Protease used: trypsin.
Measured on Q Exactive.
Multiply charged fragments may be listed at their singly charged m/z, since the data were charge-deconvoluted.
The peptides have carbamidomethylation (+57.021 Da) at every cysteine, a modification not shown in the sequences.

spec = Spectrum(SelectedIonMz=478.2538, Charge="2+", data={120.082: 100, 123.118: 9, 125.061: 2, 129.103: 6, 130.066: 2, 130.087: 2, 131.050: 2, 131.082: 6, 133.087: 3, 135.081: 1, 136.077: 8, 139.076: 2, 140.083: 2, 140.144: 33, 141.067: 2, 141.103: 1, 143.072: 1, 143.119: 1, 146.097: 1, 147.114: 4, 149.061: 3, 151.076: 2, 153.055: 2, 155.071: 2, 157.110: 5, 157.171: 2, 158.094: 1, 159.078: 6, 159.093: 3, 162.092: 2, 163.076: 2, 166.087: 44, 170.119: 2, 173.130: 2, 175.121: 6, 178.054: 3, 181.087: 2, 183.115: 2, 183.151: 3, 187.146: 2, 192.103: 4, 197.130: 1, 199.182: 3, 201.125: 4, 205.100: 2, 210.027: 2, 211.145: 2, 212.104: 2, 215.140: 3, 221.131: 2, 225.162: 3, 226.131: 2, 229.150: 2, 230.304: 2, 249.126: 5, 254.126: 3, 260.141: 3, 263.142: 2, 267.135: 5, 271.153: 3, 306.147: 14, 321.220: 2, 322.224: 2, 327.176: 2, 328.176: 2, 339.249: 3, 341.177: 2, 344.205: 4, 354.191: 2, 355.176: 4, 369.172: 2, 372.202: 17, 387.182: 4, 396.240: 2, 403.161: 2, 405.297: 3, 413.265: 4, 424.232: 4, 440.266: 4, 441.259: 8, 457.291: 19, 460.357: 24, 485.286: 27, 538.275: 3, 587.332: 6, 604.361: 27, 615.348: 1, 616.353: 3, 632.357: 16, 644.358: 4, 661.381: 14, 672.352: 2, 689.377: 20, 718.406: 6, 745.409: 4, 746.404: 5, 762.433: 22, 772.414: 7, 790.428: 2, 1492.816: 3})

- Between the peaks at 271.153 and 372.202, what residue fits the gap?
  gap=101.049; residue=threonine (T); residue mass=101.048

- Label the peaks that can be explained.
  166.09 y1 +F | 267.14 y2 +T | 271.15 b2 +RN | 372.20 b3 +T | 485.29 b4 +L | 632.36 b5 +F | 689.38 b6 +G | 790.43 b7 +T | 249.13 y2-H2O | 306.15 y3-H2O | 254.13 b2-NH3 | 354.19 b3-H2O | 355.18 b3-NH3 | 672.35 b6-NH3 | 772.41 b7-H2O | 344.21 a3 | 457.29 a4 | 604.36 a5 | 661.38 a6 | 762.43 a7 | 131.08 internal GT-CO | 141.07 internal GT-H2O | 159.08 internal GT | 187.15 internal TL-CO | 197.13 internal TL-H2O | 205.10 internal FG | 215.14 internal TL | 120.08 Imm-F

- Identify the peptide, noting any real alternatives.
  - RNTLFGTF (99%)